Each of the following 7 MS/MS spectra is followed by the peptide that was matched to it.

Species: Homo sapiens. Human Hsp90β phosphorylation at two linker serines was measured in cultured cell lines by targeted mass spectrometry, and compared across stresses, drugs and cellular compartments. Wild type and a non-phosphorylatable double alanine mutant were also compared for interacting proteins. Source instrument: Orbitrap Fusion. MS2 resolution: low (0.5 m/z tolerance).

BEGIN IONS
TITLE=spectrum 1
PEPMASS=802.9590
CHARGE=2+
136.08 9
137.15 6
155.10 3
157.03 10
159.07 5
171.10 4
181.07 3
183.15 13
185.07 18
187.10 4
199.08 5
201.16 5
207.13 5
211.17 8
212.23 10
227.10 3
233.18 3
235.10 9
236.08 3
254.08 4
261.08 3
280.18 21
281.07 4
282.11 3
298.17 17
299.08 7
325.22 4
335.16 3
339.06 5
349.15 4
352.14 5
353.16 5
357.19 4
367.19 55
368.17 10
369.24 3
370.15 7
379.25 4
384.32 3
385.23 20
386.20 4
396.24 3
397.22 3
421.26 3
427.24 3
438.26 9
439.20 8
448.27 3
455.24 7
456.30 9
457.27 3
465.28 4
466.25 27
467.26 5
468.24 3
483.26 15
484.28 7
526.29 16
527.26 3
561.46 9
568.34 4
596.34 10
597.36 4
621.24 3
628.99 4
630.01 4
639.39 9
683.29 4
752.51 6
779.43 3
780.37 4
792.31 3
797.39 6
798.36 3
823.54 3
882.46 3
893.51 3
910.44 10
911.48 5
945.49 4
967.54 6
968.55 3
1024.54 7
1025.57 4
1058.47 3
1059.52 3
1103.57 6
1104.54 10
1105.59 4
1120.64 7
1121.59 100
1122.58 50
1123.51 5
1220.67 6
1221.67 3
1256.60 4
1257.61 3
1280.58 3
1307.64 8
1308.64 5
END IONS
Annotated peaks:
* 155.10 = y1
* 212.23 = y2
* 325.22 = y3
* 526.29 = y5
* 639.39 = y6
* 752.51 = y7
* 823.54 = y8
* 910.44 = y9
* 967.54 = y10
* 1024.54 = y11
* 1121.59 = y12
* 561.46 = y12^2
* 1220.67 = y13
* 1307.64 = y14
* 185.07 = b2
* 298.17 = b3
* 385.23 = b4
* 1280.58 = b14
* 421.26 = y4-H2O
* 893.51 = y9-NH3
* 1103.57 = y12-H2O
* 1104.54 = y12-NH3
* 280.18 = b3-H2O
* 367.19 = b4-H2O
* 466.25 = b5-H2O
* 157.03 = a2
* 357.19 = a4
* 456.30 = a5
* 368.17 = b4-H2O+i
* 386.20 = b4+i
* 527.26 = y5+i
* 911.48 = y9+i
* 968.55 = y10+i
* 1025.57 = y11+i
* 1105.59 = y12-NH3+i
* 1122.58 = y12+i
* 1221.67 = y13+i
* 1308.64 = y14+i
Top hit: SPISVPGGSALISNLGK(+8.01) (prob. 99%)
Theoretical neutral mass: 1603.9025 Da
Error: +0.6 ppm
Bond coverage: 14 of 16
Organism: Homo sapiens
Order not fixed by the main ion series: S1-P2, S13-N14

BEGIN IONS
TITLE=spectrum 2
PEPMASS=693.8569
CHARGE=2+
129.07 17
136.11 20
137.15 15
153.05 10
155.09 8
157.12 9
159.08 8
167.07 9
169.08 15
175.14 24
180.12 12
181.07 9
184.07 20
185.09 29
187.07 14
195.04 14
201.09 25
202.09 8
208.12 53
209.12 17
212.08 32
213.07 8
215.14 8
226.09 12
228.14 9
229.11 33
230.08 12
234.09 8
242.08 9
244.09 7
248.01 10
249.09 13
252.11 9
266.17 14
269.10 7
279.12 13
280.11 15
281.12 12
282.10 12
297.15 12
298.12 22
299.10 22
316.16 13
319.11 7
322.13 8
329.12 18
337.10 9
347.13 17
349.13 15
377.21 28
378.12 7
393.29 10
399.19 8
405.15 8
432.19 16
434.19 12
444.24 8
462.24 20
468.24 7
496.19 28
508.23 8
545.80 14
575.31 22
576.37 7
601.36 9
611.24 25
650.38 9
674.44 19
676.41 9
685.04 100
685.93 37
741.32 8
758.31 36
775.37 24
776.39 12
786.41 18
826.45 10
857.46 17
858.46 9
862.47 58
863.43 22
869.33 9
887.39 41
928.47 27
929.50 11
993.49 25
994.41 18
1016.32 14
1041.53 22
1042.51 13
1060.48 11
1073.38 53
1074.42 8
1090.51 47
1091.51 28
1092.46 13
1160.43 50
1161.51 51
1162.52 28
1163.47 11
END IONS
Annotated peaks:
* 185.09 = y1
* 299.10 = y2
* 462.24 = y3
* 575.31 = y4
* 674.44 = y5
* 775.37 = y6
* 862.47 = y7
* 993.49 = y8
* 1090.51 = y9
* 545.80 = y9^2
* 1161.51 = y10
* 226.09 = b2
* 297.15 = b3
* 167.07 = y1-H2O
* 282.10 = y2-NH3
* 444.24 = y3-H2O
* 208.12 = b2-H2O
* 279.12 = b3-H2O
* 280.11 = b3-NH3
* 377.21 = b4-NH3
* 508.23 = b5-NH3
* 269.10 = a3
* 685.04 = precursor-H2O^2
* 136.11 = Y immonium
* 378.12 = b4-NH3+i
* 576.37 = y4+i
* 776.39 = y6+i
* 863.43 = y7+i
* 994.41 = y8+i
* 1091.51 = y9+i
* 1162.52 = y10+i
Top hit: QPAPMSTVLYNR(+10.01) (prob. 99%)
Theoretical neutral mass: 1385.7001 Da
Error: -0.6 ppm
Bond coverage: 10 of 11
Organism: Homo sapiens
Order not fixed by the main ion series: Q1-P2

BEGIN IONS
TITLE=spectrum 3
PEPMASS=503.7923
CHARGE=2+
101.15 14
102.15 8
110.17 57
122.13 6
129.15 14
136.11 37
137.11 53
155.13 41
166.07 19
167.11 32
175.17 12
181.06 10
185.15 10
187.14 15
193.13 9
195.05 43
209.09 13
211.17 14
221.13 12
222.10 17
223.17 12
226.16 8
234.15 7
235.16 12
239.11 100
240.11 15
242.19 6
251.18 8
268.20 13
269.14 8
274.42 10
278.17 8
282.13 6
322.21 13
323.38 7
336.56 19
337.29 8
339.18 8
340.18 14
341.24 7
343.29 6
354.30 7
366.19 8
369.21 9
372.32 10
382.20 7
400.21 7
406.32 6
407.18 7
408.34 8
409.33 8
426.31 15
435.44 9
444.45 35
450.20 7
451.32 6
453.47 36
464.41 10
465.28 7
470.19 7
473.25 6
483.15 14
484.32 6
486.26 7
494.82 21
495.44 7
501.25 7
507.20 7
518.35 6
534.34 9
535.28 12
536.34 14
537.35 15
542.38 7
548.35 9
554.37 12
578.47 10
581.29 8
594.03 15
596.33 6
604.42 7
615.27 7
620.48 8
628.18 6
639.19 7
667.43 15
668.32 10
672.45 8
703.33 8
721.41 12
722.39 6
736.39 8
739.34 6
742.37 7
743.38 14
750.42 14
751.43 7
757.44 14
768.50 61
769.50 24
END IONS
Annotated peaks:
* 155.13 = y1
* 268.20 = y2
* 369.21 = y3
* 426.31 = y4
* 554.37 = y5
* 667.43 = y6
* 768.50 = y7
* 453.47 = y8^2
* 239.11 = b2
* 340.18 = b3
* 581.29 = b5
* 739.34 = b7
* 137.11 = y1-H2O
* 251.18 = y2-NH3
* 536.34 = y5-H2O
* 537.35 = y5-NH3
* 750.42 = y7-H2O
* 221.13 = b2-H2O
* 322.21 = b3-H2O
* 721.41 = b7-H2O
* 211.17 = a2
* 494.82 = precursor-H2O^2
* 110.17 = H immonium
* 769.50 = y7+i
Top hit: THTIQGTIK(+8.01) (prob. 99%)
Theoretical neutral mass: 1005.5698 Da
Error: +0.2 ppm
Bond coverage: 8 of 8
Organism: Homo sapiens
Order not fixed by the main ion series: none

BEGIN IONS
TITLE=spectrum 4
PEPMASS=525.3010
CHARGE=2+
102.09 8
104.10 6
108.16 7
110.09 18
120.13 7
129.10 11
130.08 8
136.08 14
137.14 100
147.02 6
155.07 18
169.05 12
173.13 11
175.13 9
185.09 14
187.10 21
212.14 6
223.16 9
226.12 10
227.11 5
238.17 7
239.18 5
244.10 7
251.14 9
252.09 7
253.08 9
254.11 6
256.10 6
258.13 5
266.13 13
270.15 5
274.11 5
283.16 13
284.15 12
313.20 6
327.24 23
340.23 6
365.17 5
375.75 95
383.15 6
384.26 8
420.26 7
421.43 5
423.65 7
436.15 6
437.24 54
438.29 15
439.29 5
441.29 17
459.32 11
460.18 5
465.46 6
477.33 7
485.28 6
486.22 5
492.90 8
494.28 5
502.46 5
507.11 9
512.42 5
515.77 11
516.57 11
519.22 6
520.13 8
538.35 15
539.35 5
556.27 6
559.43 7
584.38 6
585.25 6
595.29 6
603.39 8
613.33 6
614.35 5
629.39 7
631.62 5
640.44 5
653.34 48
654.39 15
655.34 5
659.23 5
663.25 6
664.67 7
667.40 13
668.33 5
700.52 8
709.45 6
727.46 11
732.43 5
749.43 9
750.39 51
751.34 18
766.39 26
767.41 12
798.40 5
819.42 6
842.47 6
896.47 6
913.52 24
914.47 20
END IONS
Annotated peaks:
* 155.07 = y1
* 283.16 = y2
* 340.23 = y3
* 437.24 = y4
* 538.35 = y5
* 667.40 = y6
* 766.39 = y7
* 913.52 = y8
* 284.15 = b2
* 383.15 = b3
* 512.42 = b4
* 613.33 = b5
* 137.14 = y1-H2O
* 420.26 = y4-NH3
* 896.47 = y8-NH3
* 365.17 = b3-H2O
* 494.28 = b4-H2O
* 595.29 = b5-H2O
* 749.43 = b7-H2O
* 750.39 = b7-NH3
* 256.10 = a2
* 266.13 = b2-H2O or y2-NH3
* 120.13 = F immonium
* 438.29 = y4+i
* 539.35 = y5+i
* 668.33 = y6+i
* 751.34 = b7-NH3+i
Top hit: K(+8.01)FVETPGQK(+8.01) (prob. 99%)
Theoretical neutral mass: 1048.5888 Da
Error: -1.3 ppm
Bond coverage: 8 of 8
Organism: Homo sapiens
Order not fixed by the main ion series: none

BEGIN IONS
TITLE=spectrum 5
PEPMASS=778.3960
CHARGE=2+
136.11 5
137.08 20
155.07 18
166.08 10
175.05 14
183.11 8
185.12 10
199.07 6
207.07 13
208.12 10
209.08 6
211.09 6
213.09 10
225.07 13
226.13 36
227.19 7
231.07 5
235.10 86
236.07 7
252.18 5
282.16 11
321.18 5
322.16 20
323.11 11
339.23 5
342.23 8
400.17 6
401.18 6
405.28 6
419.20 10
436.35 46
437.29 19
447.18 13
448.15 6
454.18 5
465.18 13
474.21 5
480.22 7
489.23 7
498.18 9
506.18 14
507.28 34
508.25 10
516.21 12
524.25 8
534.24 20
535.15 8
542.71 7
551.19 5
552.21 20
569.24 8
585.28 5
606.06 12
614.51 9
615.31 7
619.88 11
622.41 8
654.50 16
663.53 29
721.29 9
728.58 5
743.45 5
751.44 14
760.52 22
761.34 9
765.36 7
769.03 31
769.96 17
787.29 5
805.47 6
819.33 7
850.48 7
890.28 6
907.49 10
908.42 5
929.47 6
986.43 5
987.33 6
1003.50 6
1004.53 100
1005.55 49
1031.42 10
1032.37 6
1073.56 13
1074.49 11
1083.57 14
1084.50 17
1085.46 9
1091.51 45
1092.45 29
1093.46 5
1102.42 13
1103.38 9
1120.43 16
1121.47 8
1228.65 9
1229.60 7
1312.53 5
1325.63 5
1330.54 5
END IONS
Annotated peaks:
* 155.07 = y1
* 226.13 = y2
* 339.23 = y3
* 436.35 = y4
* 507.28 = y5
* 622.41 = y6
* 751.44 = y7
* 850.48 = y8
* 907.49 = y9
* 454.18 = y9^2
* 1004.53 = y10
* 1091.51 = y11
* 1228.65 = y12
* 1325.63 = y13
* 663.53 = y13^2
* 231.07 = b2
* 465.18 = b4
* 552.21 = b5
* 805.47 = b8
* 1120.43 = b11
* 1330.54 = b13
* 137.08 = y1-H2O
* 321.18 = y3-H2O
* 322.16 = y3-NH3
* 489.23 = y5-H2O
* 986.43 = y10-H2O
* 1073.56 = y11-H2O
* 213.09 = b2-H2O
* 447.18 = b4-H2O
* 534.24 = b5-H2O
* 787.29 = b8-H2O
* 1031.42 = b10-H2O
* 1102.42 = b11-H2O
* 1312.53 = b13-H2O
* 524.25 = a5
* 769.03 = precursor-H2O^2
* 437.29 = y4+i
* 508.25 = y5+i
* 535.15 = b5-H2O+i
* 908.42 = y9+i
* 1005.55 = y10+i
* 1032.37 = b10-H2O+i
* 1092.45 = y11+i
* 1103.38 = b11-H2O+i
* 1121.47 = b11+i
* 1229.60 = y12+i
Top hit: ETPHSPGVEDAPIAK(+8.01) (prob. 99%)
Theoretical neutral mass: 1554.7769 Da
Error: +0.3 ppm
Bond coverage: 13 of 14
Organism: Homo sapiens
Order not fixed by the main ion series: E1-T2

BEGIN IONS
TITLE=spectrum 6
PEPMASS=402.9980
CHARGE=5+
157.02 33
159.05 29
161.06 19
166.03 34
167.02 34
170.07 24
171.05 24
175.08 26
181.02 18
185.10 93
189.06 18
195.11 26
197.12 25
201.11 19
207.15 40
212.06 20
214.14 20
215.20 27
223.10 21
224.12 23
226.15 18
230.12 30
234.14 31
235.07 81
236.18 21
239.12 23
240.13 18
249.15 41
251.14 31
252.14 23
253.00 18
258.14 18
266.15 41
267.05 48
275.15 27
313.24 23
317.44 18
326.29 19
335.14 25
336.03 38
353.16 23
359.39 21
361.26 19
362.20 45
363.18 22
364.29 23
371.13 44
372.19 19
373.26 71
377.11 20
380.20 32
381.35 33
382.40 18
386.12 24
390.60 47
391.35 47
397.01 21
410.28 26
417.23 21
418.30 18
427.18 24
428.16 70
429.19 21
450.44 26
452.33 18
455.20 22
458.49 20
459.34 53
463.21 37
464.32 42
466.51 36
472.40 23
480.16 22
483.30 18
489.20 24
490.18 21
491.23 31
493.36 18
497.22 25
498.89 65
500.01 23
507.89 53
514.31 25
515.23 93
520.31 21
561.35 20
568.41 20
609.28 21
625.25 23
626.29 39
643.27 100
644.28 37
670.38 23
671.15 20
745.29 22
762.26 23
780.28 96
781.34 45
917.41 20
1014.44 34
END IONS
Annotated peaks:
* 185.10 = y1
* 371.13 = y3
* 428.16 = y4
* 515.23 = y5
* 643.27 = y6
* 780.28 = y7
* 917.41 = y8
* 459.34 = y8^2
* 1014.44 = y9
* 507.89 = y9^2
* 175.08 = b2
* 353.16 = y3-H2O
* 497.22 = y5-H2O
* 625.25 = y6-H2O
* 157.02 = b2-H2O
* 386.12 = b4-H2O
* 489.20 = a5
* 258.14 = y5^2 or b3-H2O
* 429.19 = y4+i
* 644.28 = y6+i
* 781.34 = y7+i
Top hit: SSTQLHELTPHHQSGGER(+10.01) (prob. 99%)
Theoretical neutral mass: 2009.9543 Da
Error: -0.3 ppm
Bond coverage: 9 of 17
Organism: Homo sapiens
Order not fixed by the main ion series: T3-T9, G16-E17

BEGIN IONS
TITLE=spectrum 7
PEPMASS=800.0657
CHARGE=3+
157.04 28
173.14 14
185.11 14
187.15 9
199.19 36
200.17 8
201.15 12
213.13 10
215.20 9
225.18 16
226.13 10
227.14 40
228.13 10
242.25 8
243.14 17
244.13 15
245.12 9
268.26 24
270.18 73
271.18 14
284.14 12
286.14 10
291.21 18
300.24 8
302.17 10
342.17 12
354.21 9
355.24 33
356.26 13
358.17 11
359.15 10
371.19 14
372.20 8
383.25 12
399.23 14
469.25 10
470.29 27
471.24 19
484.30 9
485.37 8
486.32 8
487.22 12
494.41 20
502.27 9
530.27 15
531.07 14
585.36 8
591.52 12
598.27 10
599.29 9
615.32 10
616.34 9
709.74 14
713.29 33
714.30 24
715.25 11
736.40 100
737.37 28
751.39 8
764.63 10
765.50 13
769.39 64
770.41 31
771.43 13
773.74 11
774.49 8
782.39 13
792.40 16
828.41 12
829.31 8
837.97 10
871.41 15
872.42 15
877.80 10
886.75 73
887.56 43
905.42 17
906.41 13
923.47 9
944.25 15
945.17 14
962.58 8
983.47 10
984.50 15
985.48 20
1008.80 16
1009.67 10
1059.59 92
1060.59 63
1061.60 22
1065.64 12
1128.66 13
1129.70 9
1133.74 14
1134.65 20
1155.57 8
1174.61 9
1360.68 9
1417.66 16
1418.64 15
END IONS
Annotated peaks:
* 268.26 = y2
* 399.23 = y3
* 470.29 = y4
* 585.36 = y5
* 769.39 = y7
* 905.42 = y8
* 962.58 = y9
* 1059.59 = y10
* 530.27 = y10^2
* 1174.61 = y11
* 1360.68 = y13
* 1417.66 = y14
* 837.97 = y16^2
* 886.75 = y17^2
* 944.25 = y18^2
* 1008.80 = y19^2
* 157.04 = b2
* 270.18 = b3
* 383.25 = b4
* 751.39 = y7-H2O
* 242.25 = a3
* 355.24 = a4
* 484.30 = a5
* 770.41 = y7+i
* 1060.59 = y10+i
* 1418.64 = y14+i
Top hit: GVLLEDPEQGGEDPGK(+8.01)PSDAMLK(+8.01) (prob. 99%)
Theoretical neutral mass: 2397.1705 Da
Error: +2.0 ppm
Bond coverage: 17 of 22
Organism: Homo sapiens
Order not fixed by the main ion series: G1-V2, E8-Q9, G11-E12, P17-S18, L22-K23